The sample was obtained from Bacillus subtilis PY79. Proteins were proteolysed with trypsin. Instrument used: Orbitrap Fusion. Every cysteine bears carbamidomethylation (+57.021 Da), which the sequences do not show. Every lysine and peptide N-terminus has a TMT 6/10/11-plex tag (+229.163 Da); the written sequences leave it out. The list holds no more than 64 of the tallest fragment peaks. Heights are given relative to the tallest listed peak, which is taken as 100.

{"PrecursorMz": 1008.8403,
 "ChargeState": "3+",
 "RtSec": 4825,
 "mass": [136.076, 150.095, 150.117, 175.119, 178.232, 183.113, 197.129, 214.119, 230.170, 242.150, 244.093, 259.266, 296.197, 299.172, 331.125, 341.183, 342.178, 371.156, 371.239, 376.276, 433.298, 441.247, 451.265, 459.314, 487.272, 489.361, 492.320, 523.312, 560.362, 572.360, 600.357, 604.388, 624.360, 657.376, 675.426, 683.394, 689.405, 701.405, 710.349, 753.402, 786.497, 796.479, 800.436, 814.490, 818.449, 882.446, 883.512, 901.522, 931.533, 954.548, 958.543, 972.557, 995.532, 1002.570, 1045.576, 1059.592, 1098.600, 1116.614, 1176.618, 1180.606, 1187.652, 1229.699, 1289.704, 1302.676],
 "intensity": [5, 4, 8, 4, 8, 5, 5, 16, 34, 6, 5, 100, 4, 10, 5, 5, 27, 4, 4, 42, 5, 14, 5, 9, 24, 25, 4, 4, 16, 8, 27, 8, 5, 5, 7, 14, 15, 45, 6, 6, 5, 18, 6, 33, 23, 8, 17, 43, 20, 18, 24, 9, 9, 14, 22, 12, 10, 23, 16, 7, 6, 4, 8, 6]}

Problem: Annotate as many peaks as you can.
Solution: y1+ +K 376.276; y2+ +M(ox) 523.312; y3+ +T 624.360; y4+ +E 753.402; y5+ +E 882.446; y6+ +L 995.532; y8+ +NA 1180.606; b3+ +GAE 487.272; b4+ +I 600.357; b5+ +T 701.405; b6+ +I 814.490; b7+ +S 901.522; b8+ +A 972.557; b9+ +S 1059.592; b10+ +G 1116.614; b11+ +A 1187.652; b12+ +D 1302.676; y2-CH4SO+ 459.314; y3-CH4SO+ 560.362; y4-CH4SO+ 689.405; y5-CH4SO+ 818.449; y6-CH4SO+ 931.533; y7-CH4SO+ 1002.570; y9-CH4SO+ 1229.699; b5-H2O+ 683.394; b6-H2O+ 796.479; b7-H2O+ 883.512; b8-H2O+ 954.548; b10-H2O+ 1098.600; a4+ 572.360; a6+ 786.497; int(EN) 244.093; int(ALN) 299.172; int(SGAD) 331.125; intact tag 230.170

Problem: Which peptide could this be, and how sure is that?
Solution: GAEITISASGADENDALNALEETM(ox)K, probability 0.99

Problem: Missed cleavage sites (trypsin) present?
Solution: No.

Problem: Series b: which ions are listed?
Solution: b3, b4, b5, b6, b7, b8, b9, b10, b11 and b12.